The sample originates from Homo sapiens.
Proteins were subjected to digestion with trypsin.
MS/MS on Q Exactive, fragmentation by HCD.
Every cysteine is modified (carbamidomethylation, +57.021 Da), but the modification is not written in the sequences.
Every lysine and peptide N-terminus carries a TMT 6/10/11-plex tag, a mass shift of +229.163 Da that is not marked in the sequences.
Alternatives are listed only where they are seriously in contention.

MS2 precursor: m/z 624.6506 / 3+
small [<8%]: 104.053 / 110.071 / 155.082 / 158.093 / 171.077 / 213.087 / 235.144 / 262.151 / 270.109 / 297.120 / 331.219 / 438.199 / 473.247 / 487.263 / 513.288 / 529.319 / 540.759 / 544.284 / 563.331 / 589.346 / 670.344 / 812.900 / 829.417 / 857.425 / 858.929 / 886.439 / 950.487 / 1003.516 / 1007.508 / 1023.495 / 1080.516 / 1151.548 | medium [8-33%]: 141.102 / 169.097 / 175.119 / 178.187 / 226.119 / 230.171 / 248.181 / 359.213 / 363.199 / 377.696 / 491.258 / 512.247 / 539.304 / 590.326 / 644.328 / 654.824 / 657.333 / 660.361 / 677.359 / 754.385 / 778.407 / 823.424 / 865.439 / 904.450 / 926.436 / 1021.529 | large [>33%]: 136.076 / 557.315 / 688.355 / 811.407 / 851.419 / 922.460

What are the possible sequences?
{"EPTMYVGSTSVQTSR": "99%"}

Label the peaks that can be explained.
y1 (175.119), y2 (262.151), y3 (363.199), y4 (491.258), y5 (590.326), y6 (677.359), y7 (778.407), y8 (865.439), y9 (922.460), y10 (1021.529), b1 (359.213), b3 (557.315), b4 (688.355), b5 (851.419), b6 (950.487), b7 (1007.508), y1-NH3 (158.093), y4-H2O (473.247), y9-H2O (904.450), y10-H2O (1003.516), b3-H2O (539.304), b4-H2O (670.344), a1 (331.219), a3 (529.319), a4 (660.361), a5 (823.424), M immonium (104.053), Y immonium (136.076), tag ion (230.171)

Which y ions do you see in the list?
y1, y2, y3, y4, y5, y6, y7, y8, y9 and y10.

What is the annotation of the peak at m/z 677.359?
Ion y6 is the peak at m/z 677.359: the last 6 residues (SVQTSR), charge 1+.

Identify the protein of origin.
Complement C1s subcomponent (C1S, P09871), residues 482 to 496.